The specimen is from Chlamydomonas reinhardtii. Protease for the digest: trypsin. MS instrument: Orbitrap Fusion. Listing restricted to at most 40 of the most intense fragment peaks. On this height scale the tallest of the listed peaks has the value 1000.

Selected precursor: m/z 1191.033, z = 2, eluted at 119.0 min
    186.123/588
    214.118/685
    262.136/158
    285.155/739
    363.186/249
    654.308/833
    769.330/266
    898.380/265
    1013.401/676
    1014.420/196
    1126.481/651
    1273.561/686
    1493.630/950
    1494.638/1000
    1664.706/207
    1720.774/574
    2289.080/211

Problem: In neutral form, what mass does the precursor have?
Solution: Evaluating 2 × (m/z − 1.00728) gives 2380.051 Da.

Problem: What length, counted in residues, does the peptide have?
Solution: A total of 23 residues.

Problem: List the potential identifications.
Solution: NVAAGM[Oxidation]TGGLGYFLDEDGSFTDK (0.99)

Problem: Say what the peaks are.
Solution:
mz,ion
262.136,y2
363.186,y3
654.308,y6
769.330,y7
898.380,y8
1013.401,y9
1126.481,y10
1273.561,y11
1493.630,y13
1720.774,y16
214.118,b2
285.155,b3
186.123,a2
1494.638,y13 isotope

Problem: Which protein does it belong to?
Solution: glutamate synthase (ferredoxin) (CHLRE_12g514050v5, A0A2K3D3L7), residues 1525 to 1547; the same sequence is also encoded elsewhere (other genes: 1).